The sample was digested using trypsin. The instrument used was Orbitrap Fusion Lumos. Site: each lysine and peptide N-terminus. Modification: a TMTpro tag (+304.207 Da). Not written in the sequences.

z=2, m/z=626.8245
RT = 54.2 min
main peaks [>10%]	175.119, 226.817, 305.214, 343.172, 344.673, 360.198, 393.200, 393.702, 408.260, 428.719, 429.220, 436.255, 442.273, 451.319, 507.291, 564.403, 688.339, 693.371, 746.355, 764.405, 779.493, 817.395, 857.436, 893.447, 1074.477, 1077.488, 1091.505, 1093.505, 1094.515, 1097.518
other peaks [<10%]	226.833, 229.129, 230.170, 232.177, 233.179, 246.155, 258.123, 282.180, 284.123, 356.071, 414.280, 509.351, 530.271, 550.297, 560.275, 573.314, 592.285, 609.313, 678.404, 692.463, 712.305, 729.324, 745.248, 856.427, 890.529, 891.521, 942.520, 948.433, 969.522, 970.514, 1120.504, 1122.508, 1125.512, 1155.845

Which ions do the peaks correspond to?
175.119 y1
229.129 y2-NH3
246.155 y2
305.214 tag ion
343.172 y3-NH3
360.198 y3
408.260 a1
436.255 b1
507.291 b2
560.275 y5
693.371 b3
729.324 y6-NH3
746.355 y6
764.405 b4
817.395 y7
893.447 b5

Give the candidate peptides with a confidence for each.
MAWAENAR
Conf.: 0.99
Not ruled out: none in contention
Apparently also in the isolation window: HMDPALQSQLK [z=3] - y1 451.319, y2 564.403, b2 573.314, b3 688.339, y3 692.463, y4 779.493, b5 856.427